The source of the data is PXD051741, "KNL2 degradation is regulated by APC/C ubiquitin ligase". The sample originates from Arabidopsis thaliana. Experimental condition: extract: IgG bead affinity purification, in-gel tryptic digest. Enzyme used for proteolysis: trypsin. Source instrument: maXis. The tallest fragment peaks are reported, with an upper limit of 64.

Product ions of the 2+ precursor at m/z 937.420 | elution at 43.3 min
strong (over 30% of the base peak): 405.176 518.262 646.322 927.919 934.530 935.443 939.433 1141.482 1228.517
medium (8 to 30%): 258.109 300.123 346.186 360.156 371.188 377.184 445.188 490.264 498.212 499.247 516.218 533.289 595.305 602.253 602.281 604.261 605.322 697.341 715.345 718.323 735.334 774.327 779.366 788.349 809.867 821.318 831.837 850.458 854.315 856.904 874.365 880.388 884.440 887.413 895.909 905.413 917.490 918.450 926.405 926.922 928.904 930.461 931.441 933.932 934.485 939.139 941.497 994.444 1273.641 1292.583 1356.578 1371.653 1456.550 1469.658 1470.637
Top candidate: AGEFLQSM[Oxidation]SQDMDSIAK [very high, 99%]
Modified residues: oxidation on M8
Molecular formula: C77H124N20O30S2
Explained intensity: 38%
Bonds covered: 9 of 16
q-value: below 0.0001
Order taken from the database: A1-E3, S9-Q10, D11-M12, S14-K17
Fragment ions: 258.11 (b3), 377.18 (a4), 405.18 (b4), 490.26 (a5), 518.26 (b5), 533.29 (y5), 646.32 (b6), 715.35 (b7-H2O), 735.33 (y13 2+), 779.37 (y7), 880.39 (b8), 905.41 (precursor-CH4SO 2+), 928.90 (precursor-NH3 2+), 994.44 (y9), 1141.48 (y10), 1228.52 (y11), 1292.58 (y12-CH4SO), 1356.58 (y12), 1456.55 (b13), 1469.66 (y13)